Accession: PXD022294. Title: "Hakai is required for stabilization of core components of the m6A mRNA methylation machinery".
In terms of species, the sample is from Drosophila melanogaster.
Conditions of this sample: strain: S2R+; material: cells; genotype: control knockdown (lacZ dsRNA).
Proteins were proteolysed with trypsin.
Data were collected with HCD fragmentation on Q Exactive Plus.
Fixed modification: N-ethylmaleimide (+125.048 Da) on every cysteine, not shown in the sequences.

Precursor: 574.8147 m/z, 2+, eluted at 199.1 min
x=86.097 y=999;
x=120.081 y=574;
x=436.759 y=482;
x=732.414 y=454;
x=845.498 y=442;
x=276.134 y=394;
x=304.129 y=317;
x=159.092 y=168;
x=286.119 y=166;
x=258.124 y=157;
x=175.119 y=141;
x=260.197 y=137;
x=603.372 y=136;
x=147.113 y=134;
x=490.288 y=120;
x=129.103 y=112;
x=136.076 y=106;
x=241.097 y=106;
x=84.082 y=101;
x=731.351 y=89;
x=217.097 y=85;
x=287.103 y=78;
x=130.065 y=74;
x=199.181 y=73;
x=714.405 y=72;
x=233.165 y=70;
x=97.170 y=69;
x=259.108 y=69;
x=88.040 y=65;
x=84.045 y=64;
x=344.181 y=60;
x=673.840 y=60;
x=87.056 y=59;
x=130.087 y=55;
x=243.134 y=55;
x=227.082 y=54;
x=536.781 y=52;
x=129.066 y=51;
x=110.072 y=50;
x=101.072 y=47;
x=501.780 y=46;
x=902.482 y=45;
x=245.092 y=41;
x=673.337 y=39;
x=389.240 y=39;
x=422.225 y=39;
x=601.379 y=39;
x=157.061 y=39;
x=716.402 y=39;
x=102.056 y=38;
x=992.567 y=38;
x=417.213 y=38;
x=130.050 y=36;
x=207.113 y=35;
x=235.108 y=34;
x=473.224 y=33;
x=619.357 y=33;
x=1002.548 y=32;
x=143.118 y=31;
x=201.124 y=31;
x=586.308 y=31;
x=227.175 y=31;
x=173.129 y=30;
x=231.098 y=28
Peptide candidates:
1. [Acetyl]-NFLELTELK - 80%
2. other - 20%
Neutral mass: 1147.615 Da
Peak annotations:
Imm-E-H2O: 84.045
Imm-K-NH3: 84.082
Imm-L/I: 86.097
Imm-N: 87.056
Imm-E: 102.056
Imm-F: 120.081
a1+: 129.066
y1-H2O+: 129.103
y1-NH3+: 130.087
y1+: 147.113
b1+: 157.061
internal TE: 231.098
internal LE: 243.134
y2+: 260.197
a2+: 276.134
b2-H2O+: 286.119
b2-NH3+: 287.103
b2+: 304.129
internal ELT: 344.181
y3+: 389.240
b3+: 417.213
internal ELTE: 473.224
y4+: 490.288
y5+: 603.372
y6-H2O+: 714.405
y6+: 732.414
y7+: 845.498
y8+: 992.567